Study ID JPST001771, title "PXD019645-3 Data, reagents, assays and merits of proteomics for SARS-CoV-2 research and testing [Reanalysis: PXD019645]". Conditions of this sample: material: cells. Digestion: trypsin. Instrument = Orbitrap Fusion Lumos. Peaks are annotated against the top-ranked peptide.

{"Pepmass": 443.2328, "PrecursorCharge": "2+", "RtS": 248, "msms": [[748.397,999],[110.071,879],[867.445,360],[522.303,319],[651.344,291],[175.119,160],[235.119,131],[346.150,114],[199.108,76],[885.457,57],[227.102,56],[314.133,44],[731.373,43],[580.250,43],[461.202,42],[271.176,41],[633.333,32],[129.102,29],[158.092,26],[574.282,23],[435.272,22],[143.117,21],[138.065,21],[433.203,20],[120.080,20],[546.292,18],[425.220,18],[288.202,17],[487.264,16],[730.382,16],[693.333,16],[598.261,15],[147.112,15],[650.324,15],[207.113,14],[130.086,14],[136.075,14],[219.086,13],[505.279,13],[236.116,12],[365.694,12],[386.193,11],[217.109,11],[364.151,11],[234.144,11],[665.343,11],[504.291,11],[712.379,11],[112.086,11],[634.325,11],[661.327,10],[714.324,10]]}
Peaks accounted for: 110.071: Imm-H, 112.086: Imm-R-NH3, 120.080: Imm-F, 158.092: y_1-NH3, 175.119: y_1, 199.108: PE-CO internal, 217.109: b_2-H2O, 227.102: PE internal, 235.119: b_2, 271.176: y_2-NH3, 288.202: y_2, 314.133: PES internal, 346.150: b_3-H2O, 364.151: ESF internal, 365.694: y_6-H2O++, 435.272: y_3, 461.202: PESF internal, 504.291: y_4-H2O, 505.279: y_4-NH3, 522.303: y_4, 580.250: b_5-H2O, 598.261: b_5, 633.333: y_5-H2O, 634.325: y_5-NH3, 651.344: y_5, 693.333: b_6-H2O, 730.382: y_6-H2O, 731.373: y_6-NH3, 748.397: y_6, 885.457: precursor
Top hit: HPESFIR
Estimated probability: 99%
Lower-ranked matches: none
Intensity explained: 84%
Bond coverage: 6 of 6
Measured neutral mass: 884.451 Da